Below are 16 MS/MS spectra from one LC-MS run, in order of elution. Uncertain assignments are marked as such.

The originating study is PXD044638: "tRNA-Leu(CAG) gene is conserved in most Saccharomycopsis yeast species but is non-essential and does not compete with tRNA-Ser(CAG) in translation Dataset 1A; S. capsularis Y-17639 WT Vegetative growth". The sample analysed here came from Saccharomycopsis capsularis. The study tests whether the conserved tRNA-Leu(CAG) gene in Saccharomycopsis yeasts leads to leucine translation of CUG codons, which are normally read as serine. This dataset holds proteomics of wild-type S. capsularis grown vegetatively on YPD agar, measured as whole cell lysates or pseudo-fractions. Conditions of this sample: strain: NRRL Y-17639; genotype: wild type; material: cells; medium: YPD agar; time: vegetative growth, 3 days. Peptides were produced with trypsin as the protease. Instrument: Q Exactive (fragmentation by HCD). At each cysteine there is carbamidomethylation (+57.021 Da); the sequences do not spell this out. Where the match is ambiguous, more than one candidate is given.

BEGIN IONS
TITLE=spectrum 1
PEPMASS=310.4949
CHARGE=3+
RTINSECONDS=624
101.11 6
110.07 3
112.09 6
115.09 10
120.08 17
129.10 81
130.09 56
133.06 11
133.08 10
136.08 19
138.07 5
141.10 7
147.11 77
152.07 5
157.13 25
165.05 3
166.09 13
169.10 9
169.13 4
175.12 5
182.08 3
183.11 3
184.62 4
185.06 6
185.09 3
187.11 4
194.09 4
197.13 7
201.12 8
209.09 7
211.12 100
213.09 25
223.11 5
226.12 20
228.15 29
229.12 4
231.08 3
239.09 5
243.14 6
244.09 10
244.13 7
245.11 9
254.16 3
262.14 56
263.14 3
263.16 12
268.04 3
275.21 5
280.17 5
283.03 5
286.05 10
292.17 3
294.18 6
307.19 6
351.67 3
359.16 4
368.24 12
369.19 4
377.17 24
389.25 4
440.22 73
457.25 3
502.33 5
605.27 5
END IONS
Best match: ARPDIDDK (confidence 99%)
Annotated peaks: 101.11 (imm K), 112.09 (imm R-NH3), 129.10 (y1-H2O), 130.09 (y1-NH3), 147.11 (y1), 185.09 (internal PD-CO), 201.12 (internal DI-CO), 211.12 (b2-NH3), 213.09 (internal PD), 228.15 (b2), 229.12 (internal DI), 244.13 (y2-H2O), 245.11 (y2-NH3), 262.14 (y2), 307.19 (b3-H2O), 351.67 (y6++), 359.16 (y3-H2O), 369.19 (internal RPD), 377.17 (y3), 440.22 (b4), 605.27 (y5)

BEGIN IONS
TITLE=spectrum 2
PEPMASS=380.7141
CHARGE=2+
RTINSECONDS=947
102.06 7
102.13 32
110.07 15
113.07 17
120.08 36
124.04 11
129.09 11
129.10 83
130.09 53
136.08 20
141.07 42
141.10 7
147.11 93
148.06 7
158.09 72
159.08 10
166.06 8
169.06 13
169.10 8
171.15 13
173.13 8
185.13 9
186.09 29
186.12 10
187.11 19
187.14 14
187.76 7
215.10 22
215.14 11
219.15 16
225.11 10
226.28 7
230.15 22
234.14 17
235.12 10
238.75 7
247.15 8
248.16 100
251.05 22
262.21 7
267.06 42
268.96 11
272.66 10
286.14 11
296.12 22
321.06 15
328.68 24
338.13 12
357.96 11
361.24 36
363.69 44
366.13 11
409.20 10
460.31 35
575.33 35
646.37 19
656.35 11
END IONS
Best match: NADVLTK (confidence 98%)
Annotated peaks: 129.10 (y1-H2O), 130.09 (y1-NH3), 147.11 (y1), 158.09 (a2), 169.06 (b2-NH3), 186.09 (b2), 230.15 (y2-H2O), 248.16 (y2), 286.14 (internal ADV), 361.24 (y3), 460.31 (y4), 575.33 (y5), 646.37 (y6)

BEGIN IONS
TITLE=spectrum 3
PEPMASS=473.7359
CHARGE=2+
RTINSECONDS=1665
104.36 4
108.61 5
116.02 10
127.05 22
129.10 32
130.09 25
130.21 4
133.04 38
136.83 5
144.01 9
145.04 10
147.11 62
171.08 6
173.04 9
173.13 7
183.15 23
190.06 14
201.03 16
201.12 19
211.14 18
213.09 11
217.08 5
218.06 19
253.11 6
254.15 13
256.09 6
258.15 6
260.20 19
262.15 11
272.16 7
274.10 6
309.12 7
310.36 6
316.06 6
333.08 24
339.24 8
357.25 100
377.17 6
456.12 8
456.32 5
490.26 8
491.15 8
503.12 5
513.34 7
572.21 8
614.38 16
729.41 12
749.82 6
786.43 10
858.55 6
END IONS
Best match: CGDTGVPLK (confidence 99%)
Annotated peaks: 129.10 (y1-H2O), 130.09 (y1-NH3), 133.04 (a1), 147.11 (y1), 183.15 (internal PL-CO), 190.06 (a2), 211.14 (internal PL), 218.06 (b2), 254.15 (internal GVP), 256.09 (internal GDT-H2O), 260.20 (y2), 274.10 (internal GDT), 333.08 (b3), 339.24 (y3-H2O), 357.25 (y3), 456.32 (y4), 491.15 (b5), 513.34 (y5), 572.21 (b6-H2O), 614.38 (y6), 729.41 (y7), 786.43 (y8)

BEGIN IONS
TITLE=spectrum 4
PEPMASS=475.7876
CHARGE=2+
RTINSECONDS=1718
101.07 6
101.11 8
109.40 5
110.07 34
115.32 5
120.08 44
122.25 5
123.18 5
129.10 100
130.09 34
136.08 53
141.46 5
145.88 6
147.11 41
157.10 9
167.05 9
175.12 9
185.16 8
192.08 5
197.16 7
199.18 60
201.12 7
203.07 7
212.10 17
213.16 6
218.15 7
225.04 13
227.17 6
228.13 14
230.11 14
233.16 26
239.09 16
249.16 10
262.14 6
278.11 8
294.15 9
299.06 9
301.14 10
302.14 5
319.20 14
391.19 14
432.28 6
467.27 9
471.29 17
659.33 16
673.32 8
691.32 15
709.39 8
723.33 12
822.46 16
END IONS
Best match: KLNYLTAK (confidence 95%)
Annotated peaks: 101.11 (a1), 129.10 (y1-H2O), 130.09 (y1-NH3), 136.08 (imm Y), 147.11 (y1), 201.12 (y2-NH3), 218.15 (y2), 319.20 (y3), 391.19 (internal LNY), 432.28 (y4), 467.27 (precursor-NH3++), 709.39 (y6), 822.46 (y7)

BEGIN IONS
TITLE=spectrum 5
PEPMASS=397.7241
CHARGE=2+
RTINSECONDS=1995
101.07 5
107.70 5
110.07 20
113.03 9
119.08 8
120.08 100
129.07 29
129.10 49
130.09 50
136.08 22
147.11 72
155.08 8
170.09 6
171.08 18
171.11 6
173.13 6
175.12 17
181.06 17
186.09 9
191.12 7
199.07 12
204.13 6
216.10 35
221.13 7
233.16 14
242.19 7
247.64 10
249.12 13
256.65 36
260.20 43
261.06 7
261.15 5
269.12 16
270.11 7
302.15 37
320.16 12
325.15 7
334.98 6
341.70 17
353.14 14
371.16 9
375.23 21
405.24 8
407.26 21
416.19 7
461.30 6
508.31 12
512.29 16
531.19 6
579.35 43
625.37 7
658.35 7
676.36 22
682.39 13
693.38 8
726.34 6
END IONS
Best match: TNATFLK (confidence 99%)
Annotated peaks: 120.08 (imm F), 129.10 (y1-H2O), 130.09 (y1-NH3), 147.11 (y1), 186.09 (internal NA), 199.07 (b2-NH3), 216.10 (b2), 221.13 (internal TF-CO), 242.19 (y2-H2O), 249.12 (internal TF), 260.20 (y2), 269.12 (b3-H2O), 270.11 (b3-NH3), 302.15 (internal ATF-H2O), 320.16 (internal ATF), 407.26 (y3), 508.31 (y4), 579.35 (y5), 676.36 (y6-NH3)

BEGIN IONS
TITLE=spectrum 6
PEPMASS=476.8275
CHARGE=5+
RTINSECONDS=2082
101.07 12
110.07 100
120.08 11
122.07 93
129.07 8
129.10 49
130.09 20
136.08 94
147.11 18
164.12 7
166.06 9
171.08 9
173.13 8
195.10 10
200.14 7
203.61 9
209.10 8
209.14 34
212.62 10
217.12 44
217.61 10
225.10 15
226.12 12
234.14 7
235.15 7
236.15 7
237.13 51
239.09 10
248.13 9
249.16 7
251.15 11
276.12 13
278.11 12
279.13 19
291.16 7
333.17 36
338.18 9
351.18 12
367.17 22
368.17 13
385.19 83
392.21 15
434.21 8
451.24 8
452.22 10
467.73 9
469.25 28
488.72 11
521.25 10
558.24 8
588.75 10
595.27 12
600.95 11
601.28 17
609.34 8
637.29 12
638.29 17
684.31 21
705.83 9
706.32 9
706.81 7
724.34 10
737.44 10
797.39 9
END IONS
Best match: HVNTQGGYLHSHDHLYETGSK (confidence 99%)
Annotated peaks: 101.07 (imm Q), 110.07 (imm H), 129.10 (y1-H2O), 130.09 (y1-NH3), 136.08 (imm Y), 147.11 (y1), 209.14 (a2), 217.12 (y2-NH3), 217.61 (b4-H2O++), 225.10 (internal HS), 234.14 (y2), 237.13 (b2), 251.15 (internal LH), 278.11 (internal GGY), 291.16 (y3), 333.17 (b3-H2O), 338.18 (internal LHS), 351.18 (b3), 392.21 (y4), 434.21 (b4-H2O), 452.22 (b4), 467.73 (y8++), 521.25 (y5), 600.95 (y16+++), 601.28 (y16+++ M+1), 637.29 (y11++), 684.31 (y6), 705.83 (y12++), 706.32 (y12++ M+1), 797.39 (y7)

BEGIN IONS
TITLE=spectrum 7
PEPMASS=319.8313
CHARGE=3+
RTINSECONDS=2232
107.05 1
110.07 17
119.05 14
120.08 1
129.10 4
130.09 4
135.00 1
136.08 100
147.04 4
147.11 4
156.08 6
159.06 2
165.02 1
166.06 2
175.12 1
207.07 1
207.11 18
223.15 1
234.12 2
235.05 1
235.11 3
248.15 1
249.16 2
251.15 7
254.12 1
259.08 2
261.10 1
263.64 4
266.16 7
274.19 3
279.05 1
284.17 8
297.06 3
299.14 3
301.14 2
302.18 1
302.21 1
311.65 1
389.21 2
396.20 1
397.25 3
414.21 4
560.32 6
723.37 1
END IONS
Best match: YAYYLHK (confidence 99%)
Annotated peaks: 110.07 (imm H), 129.10 (y1-H2O), 130.09 (y1-NH3), 136.08 (imm Y), 147.11 (y1), 207.11 (a2), 223.15 (internal LH-CO), 235.11 (b2), 251.15 (internal LH), 266.16 (y2-H2O), 284.17 (y2), 397.25 (y3), 414.21 (internal YLH), 560.32 (y4), 723.37 (y5)

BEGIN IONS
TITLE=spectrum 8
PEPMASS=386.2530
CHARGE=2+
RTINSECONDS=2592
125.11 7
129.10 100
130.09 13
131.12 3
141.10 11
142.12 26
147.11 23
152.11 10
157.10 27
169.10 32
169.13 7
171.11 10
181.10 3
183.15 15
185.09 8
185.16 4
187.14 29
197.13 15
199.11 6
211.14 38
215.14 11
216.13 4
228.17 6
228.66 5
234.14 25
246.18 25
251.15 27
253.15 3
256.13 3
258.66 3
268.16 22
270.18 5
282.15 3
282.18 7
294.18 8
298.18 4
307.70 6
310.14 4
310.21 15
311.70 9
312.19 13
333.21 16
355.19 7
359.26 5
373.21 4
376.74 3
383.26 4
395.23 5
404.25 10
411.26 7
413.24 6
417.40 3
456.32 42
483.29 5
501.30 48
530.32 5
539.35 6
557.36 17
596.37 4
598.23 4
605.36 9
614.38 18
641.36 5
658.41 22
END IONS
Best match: LTTPLVK (confidence 99%)
Annotated peaks: 129.10 (y1-H2O), 130.09 (y1-NH3), 147.11 (y1), 187.14 (a2), 197.13 (b2-H2O), 215.14 (b2), 228.17 (y2-H2O), 228.66 (y4++), 246.18 (y2), 270.18 (y5-H2O++), 294.18 (internal TPL-H2O), 298.18 (b3-H2O), 310.21 (internal PLV), 312.19 (internal TPL), 359.26 (y3), 395.23 (b4-H2O), 411.26 (internal TPLV), 413.24 (b4), 456.32 (y4), 539.35 (y5-H2O), 557.36 (y5), 658.41 (y6)

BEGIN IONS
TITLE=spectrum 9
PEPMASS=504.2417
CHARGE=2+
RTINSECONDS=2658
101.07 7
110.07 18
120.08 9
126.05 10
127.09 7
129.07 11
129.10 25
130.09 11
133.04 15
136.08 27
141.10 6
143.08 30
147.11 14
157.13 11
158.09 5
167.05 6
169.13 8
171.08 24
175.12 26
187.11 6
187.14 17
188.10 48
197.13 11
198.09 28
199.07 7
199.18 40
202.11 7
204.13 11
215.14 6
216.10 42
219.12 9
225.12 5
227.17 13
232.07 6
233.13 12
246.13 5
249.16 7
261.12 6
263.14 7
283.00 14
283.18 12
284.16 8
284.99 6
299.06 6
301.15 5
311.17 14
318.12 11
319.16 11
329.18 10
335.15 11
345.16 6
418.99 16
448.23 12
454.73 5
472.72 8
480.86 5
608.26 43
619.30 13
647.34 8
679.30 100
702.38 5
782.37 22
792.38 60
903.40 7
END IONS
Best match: NTLACLCR (confidence 99%)
Annotated peaks: 133.04 (imm C(cam)), 158.09 (y1-NH3), 175.12 (y1), 187.14 (internal TL-CO), 188.10 (a2), 197.13 (internal TL-H2O), 198.09 (b2-H2O), 199.07 (b2-NH3), 215.14 (internal TL), 216.10 (b2), 232.07 (internal AC), 311.17 (b3-H2O), 318.12 (y2-NH3), 329.18 (b3), 335.15 (y2), 345.16 (internal LAC), 448.23 (y3), 608.26 (y4), 679.30 (y5), 792.38 (y6)

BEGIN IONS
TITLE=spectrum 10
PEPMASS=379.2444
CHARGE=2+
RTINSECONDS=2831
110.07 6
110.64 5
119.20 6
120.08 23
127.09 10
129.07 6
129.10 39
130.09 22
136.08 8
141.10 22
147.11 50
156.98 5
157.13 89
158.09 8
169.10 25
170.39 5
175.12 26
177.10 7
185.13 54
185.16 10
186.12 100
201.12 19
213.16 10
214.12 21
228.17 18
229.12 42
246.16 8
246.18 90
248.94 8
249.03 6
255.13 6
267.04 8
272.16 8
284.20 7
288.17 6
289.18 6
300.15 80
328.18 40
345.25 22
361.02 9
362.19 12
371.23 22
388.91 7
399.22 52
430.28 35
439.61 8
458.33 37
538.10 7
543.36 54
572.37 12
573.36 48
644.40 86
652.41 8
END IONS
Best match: IADLVVK (confidence 99%)
Annotated peaks: 129.10 (y1-H2O), 130.09 (y1-NH3), 147.11 (y1), 157.13 (a2), 185.13 (b2), 185.16 (internal LV-CO), 201.12 (internal DL-CO), 213.16 (internal LV), 228.17 (y2-H2O), 229.12 (internal DL), 246.18 (y2), 272.16 (a3), 300.15 (b3), 328.18 (internal DLV), 345.25 (y3), 399.22 (internal ADLV), 458.33 (y4), 573.36 (y5), 644.40 (y6)

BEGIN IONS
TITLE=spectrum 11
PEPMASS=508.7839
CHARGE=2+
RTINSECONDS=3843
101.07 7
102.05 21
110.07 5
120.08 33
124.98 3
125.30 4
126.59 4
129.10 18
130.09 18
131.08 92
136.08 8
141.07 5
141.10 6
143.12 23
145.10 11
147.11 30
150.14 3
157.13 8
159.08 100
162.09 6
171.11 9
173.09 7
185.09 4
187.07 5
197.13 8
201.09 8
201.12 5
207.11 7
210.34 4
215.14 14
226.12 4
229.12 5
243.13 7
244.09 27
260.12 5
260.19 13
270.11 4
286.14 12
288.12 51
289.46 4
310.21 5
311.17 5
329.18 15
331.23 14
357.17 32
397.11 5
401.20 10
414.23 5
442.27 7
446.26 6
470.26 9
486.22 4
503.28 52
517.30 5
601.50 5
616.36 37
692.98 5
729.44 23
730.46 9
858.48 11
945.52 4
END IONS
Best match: unknown

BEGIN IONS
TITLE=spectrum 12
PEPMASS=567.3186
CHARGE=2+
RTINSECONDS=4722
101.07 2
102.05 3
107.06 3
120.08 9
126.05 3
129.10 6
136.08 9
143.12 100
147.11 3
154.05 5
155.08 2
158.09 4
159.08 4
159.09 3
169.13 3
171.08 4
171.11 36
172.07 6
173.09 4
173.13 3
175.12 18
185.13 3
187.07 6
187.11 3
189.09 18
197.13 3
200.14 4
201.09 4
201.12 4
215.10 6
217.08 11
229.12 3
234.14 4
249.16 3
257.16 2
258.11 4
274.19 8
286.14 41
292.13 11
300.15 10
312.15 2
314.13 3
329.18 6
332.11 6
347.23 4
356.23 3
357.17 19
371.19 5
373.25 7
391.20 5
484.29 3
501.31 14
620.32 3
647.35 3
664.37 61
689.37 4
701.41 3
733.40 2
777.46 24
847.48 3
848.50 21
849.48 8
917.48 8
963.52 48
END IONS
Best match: AVDAIYQVVR (confidence 99%)
Annotated peaks: 101.07 (imm Q), 136.08 (imm Y), 143.12 (a2), 158.09 (y1-NH3), 159.08 (internal DA-CO), 171.11 (b2), 175.12 (y1), 185.13 (internal AI), 187.07 (internal DA), 187.11 (internal VD-CO), 215.10 (internal VD), 257.16 (y2-NH3), 274.19 (y2), 286.14 (b3), 292.13 (internal YQ), 300.15 (internal DAI), 329.18 (a4), 356.23 (y3-NH3), 357.17 (b4), 373.25 (y3), 391.20 (internal YQV), 484.29 (y4-NH3), 501.31 (y4), 647.35 (y5-NH3), 664.37 (y5), 777.46 (y6), 848.50 (y7), 963.52 (y8)

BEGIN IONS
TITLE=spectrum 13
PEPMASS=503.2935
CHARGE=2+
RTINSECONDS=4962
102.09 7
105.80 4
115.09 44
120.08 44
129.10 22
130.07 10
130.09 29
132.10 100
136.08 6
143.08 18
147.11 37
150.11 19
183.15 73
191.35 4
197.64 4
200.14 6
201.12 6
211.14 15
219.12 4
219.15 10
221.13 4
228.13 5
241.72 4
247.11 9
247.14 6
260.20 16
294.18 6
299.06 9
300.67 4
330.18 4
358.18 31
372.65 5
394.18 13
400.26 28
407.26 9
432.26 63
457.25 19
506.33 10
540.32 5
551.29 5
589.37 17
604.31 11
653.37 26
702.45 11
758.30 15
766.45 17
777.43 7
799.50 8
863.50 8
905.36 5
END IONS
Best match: AAPIM(ox)VFIK (confidence 99%)
Annotated peaks: 115.09 (a2), 120.08 (imm F), 129.10 (y1-H2O), 130.09 (y1-NH3), 143.08 (b2), 147.11 (y1), 260.20 (y2), 358.18 (internal PIM(ox)), 394.18 (internal M(ox)VF), 400.26 (y7-CH4SO++), 407.26 (y3), 432.26 (y7++), 457.25 (internal PIM(ox)V), 506.33 (y4), 589.37 (y5-CH4SO), 604.31 (internal PIM(ox)VF), 653.37 (y5), 702.45 (y6-CH4SO), 766.45 (y6), 863.50 (y7)

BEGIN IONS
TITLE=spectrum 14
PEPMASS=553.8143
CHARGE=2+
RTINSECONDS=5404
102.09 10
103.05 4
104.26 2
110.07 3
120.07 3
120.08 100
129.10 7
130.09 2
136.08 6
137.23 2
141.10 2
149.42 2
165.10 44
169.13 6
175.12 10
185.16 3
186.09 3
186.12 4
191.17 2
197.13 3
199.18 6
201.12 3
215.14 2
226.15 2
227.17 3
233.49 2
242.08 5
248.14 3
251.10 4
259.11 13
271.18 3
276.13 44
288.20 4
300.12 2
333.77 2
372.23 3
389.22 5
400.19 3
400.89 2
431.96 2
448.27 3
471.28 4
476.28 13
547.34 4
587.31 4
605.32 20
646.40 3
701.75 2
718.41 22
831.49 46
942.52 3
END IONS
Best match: FQLIESTLR (confidence 99%)
Annotated peaks: 120.08 (imm F), 175.12 (y1), 197.13 (internal TL-H2O), 199.18 (internal LI-CO), 215.14 (internal TL), 227.17 (internal LI), 248.14 (a2), 259.11 (b2-NH3), 271.18 (y2-NH3), 276.13 (b2), 288.20 (y2), 389.22 (b3), 471.28 (y8-H2O++), 476.28 (y4), 587.31 (y5-H2O), 605.32 (y5), 718.41 (y6), 831.49 (y7), 942.52 (y8-NH3)

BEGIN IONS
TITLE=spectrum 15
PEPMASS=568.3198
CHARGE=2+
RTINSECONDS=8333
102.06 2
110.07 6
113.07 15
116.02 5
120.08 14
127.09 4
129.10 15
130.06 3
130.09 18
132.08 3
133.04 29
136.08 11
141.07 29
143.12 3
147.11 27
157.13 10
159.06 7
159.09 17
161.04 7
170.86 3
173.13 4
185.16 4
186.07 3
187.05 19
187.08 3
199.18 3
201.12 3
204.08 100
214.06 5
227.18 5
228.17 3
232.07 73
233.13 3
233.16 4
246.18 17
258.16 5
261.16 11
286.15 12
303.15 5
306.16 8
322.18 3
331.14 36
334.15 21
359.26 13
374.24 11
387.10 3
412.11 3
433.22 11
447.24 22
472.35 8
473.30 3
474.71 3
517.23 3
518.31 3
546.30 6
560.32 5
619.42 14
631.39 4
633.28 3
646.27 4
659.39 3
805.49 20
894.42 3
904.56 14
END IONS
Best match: CAVWFLLVK (confidence 99%)
Annotated peaks: 120.08 (imm F), 129.10 (y1-H2O), 130.09 (y1-NH3), 133.04 (a1), 147.11 (y1), 159.09 (imm W), 199.18 (internal LL-CO), 204.08 (a2), 214.06 (b2-H2O), 227.18 (internal LL), 228.17 (y2-H2O), 232.07 (b2), 233.16 (internal FL-CO), 246.18 (y2), 258.16 (internal VW-CO), 261.16 (internal FL), 286.15 (internal VW), 303.15 (a3), 306.16 (internal WF-CO), 331.14 (b3), 334.15 (internal WF), 359.26 (y3), 374.24 (internal FLL), 433.22 (internal VWF), 447.24 (internal WFL), 472.35 (y4), 560.32 (internal WFLL), 619.42 (y5), 805.49 (y6), 904.56 (y7)

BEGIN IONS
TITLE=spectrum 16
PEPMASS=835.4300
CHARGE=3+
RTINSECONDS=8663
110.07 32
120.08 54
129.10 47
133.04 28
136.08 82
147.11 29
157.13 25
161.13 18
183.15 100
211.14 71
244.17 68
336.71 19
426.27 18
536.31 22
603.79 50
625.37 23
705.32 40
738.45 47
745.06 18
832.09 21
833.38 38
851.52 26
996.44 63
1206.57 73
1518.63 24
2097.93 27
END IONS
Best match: AIGGLGVGLISSCIPLYQAECTPK (confidence 90%)
Annotated peaks: 129.10 (y1-H2O), 133.04 (imm C(cam)), 136.08 (imm Y), 147.11 (y1), 157.13 (a2), 183.15 (internal IP-CO), 211.14 (internal IP), 244.17 (y2), 603.79 (y10++), 625.37 (b8), 705.32 (y6), 738.45 (b9), 833.38 (y7), 851.52 (b10), 996.44 (y8), 1206.57 (y10)